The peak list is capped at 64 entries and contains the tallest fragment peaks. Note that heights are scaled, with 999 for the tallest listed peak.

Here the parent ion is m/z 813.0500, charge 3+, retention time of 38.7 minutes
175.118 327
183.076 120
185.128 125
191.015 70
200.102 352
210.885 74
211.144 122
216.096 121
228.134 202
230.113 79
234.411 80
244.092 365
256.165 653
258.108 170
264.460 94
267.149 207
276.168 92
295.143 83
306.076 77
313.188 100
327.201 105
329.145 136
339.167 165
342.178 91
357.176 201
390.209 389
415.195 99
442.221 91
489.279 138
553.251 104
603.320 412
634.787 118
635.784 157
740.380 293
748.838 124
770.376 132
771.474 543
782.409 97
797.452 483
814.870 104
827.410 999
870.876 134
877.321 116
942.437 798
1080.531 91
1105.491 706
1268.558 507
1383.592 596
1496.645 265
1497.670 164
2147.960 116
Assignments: y1 +R = 175.118; y2 +T = 276.168; y3 +N = 390.209; y4 +V = 489.279; y5 +N = 603.320; y6 +H = 740.380; y7 +S = 827.410; y8 +D = 942.437; y9 +Y = 1105.491; y9(2+) = 553.251; y10 +Y = 1268.558; y10(2+) = 634.787; y11 +D = 1383.592; y12(2+) +L = 748.838; y14(2+) +N(+0.98)E = 870.876; b3 +AAI = 256.165; b4 +A = 327.201; internal AI = 185.128; internal AQ = 200.102; internal NT = 216.096; internal QE-CO = 230.113; internal QE = 258.108; internal IAQ = 313.188; internal AQE = 329.145
Candidate: AAIAQELN(+0.98)ELDYYDSHNVNTR, probability 0.95
Mods: deamidation on N8
Formula: C104H157N29O39
Error: +3.6 ppm
From protein: Alpha-actinin-4 (ACTN4, O43707)
Species: Homo sapiens
Measured neutral mass: 2436.128 Da

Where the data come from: In terms of species, the sample is from Homo sapiens. Tissue protein digested; peptides fractionated by basic reversed-phase LC into 12 fractions; label-free LC-MS/MS on Q Exactive (data-dependent acquisition), duplicate injections. Experimental condition: material: lung tissue; clinical group: adjacent non-tumor lung; method: label-free LC-MS/MS, Q Exactive, basic reversed-phase fractionation; fraction: bRPLC fraction 08. Fragmented using HCD.